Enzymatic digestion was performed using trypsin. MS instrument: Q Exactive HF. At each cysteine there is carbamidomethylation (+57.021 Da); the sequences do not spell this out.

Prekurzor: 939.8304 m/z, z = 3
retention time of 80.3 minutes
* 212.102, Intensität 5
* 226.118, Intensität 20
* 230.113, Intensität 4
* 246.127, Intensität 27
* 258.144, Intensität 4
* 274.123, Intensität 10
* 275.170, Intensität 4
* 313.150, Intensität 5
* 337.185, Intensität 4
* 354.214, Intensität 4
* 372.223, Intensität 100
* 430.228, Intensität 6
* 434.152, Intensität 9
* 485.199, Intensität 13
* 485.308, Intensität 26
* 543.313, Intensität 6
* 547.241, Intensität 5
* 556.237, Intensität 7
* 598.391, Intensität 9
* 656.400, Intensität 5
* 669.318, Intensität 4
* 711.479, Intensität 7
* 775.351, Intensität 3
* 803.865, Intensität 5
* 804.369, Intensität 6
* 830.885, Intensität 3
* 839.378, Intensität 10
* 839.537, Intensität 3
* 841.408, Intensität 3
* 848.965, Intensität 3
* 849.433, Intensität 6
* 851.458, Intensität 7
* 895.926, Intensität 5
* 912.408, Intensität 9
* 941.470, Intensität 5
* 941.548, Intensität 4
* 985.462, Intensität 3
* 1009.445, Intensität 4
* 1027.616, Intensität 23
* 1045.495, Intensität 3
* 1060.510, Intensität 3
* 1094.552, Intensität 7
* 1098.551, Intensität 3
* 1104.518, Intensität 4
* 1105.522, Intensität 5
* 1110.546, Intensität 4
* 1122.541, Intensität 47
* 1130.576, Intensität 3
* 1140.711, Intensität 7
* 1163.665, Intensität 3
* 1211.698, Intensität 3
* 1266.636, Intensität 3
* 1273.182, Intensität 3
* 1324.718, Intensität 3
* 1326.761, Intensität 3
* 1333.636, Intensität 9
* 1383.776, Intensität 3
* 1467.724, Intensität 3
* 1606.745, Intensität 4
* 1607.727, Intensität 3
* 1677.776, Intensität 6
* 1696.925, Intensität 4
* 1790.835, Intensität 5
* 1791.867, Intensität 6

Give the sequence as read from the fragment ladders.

Precursor: m/z 939.8304; charge: 3+; neutral mass: 2816.469 Da.

y ions: C-terminus first, starting mass water plus a proton (19.018):
y2 275.170: +256.152 = a gap that fits K + Q (order open)
y3 372.223: +97.053 = P
y4 485.308: +113.085 = L/I
y5 598.391: +113.083 = L/I
y6 711.479: +113.088 = L/I
y7 839.537: +128.058 = Q
y9 1027.616: +188.079 = a gap that fits G + M, or S + T (order open)
y10 1140.711: +113.095 = L/I
y12 1326.761: +186.050 = a gap that fits A + D, or E + G (order open)
y13 1383.776: +57.015 = G
Spacing between the final y ion and MH+: 1433.70 = a gap (residues unknown)

b ions read from the N-terminal end; the starting point is a proton (1.007):
b2 274.123: +273.116 = a gap that fits C(+57.02) + L/I, or S + W (order open)
b3 434.152: +160.029 = C(+57.02)
b4 547.241: +113.089 = L/I
b6 775.351: +228.110 = a gap that fits D + L/I, or E + V, or M + P (order open)
b7 912.408: +137.057 = H
b8 1009.445: +97.037 = P
b9 1122.541: +113.096 = L/I
b11 1333.636: +211.095 = a gap that fits N + P (order open)
b 1606.745: +273.109 = a gap that fits C(+57.02) + L/I, or S + W (order open)
b 1677.776: +71.031 = A

Across the two ladders, b 1333.636 to the complement of y 1383.776: 101.07 = T
Across the two ladders, b 1606.745 to the complement of y 1326.761: 115.02 = D

These steps get as far as (273.116 Da)CL(228.110 Da)HPL(211.095 Da)TGDAL(188.079 Da)QLLLP(256.152 Da), leaving the gaps open. L stands for leucine or isoleucine, which have the same mass.

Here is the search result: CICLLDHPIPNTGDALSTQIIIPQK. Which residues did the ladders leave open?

Gap 273.116 -> C(cam)I (273.115)
Gap 228.110 -> LD (228.111)
Gap 211.095 -> PN (211.096)
Gap 188.079 -> ST (188.080)
Gap 256.152 -> QK (256.154)
The whole peptide comes to 2816.456 Da, against 2816.469 measured.

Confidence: almost certain
Annotated peaks: 212.102 internal PN, 226.118 internal PQ, 230.113 internal TQ, 246.127 a2, 258.144 y2-NH3, 274.123 b2, 275.170 y2, 313.150 internal PNT, 354.214 y3-H2O, 372.223 y3, 430.228 internal LSTQ, 434.152 b3, 485.199 internal PNTGD, 485.308 y4, 547.241 b4, 556.237 internal PNTGDA, 598.391 y5, 711.479 y6, 775.351 b6, 803.865 b14^2, 804.369 b14^2+i, 830.885 b15-NH3^2, 839.378 b15^2, 839.537 y7, 895.926 b16^2, 912.408 b7, 1009.445 b8, 1027.616 y9, 1045.495 b19-NH3^2, 1094.552 a9, 1104.518 b9-H2O, 1105.522 b9-H2O+i, 1110.546 b20^2, 1122.541 b9, 1140.711 y10, 1326.761 y12, 1333.636 b11, 1383.776 y13, 1606.745 b14, 1677.776 b15, 1790.835 b16